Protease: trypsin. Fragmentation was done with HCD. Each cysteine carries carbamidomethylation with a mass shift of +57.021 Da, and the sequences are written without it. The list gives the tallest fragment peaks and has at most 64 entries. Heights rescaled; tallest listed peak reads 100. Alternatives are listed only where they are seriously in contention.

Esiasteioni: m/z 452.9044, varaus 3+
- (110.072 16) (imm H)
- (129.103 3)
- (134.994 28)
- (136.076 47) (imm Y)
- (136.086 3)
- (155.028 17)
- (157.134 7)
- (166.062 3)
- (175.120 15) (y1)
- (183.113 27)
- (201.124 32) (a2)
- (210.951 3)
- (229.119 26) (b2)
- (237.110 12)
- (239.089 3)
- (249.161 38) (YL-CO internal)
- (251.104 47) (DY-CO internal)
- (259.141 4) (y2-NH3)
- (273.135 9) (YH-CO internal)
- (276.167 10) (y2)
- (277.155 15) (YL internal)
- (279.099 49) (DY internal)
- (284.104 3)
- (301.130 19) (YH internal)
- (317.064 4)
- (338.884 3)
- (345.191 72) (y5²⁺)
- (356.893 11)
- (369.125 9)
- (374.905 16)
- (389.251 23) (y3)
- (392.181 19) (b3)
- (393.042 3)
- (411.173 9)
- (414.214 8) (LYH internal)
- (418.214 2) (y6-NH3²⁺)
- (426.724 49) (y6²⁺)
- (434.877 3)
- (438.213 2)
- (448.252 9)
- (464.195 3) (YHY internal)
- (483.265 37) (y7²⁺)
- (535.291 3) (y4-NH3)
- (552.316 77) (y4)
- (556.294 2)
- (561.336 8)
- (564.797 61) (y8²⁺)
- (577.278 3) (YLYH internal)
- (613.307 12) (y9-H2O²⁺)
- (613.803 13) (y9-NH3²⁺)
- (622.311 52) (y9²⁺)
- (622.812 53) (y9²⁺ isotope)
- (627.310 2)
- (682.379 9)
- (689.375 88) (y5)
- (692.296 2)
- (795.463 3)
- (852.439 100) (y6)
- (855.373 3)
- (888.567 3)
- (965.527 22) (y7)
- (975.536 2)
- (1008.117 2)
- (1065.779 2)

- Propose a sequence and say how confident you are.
  LDYLYHYLTR, probability 0.99

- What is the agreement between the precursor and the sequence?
  From the calculated m/z, 452.9031, an error of +2.9 ppm follows.

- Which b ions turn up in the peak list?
  b2 and b3.

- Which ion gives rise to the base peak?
  At m/z 852.439 the ion is y6, which denotes the last 6 residues (YHYLTR), charge 1+.

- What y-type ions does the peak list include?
  y1, y2, y3, y4, y5, y6, y7, y8 and y9.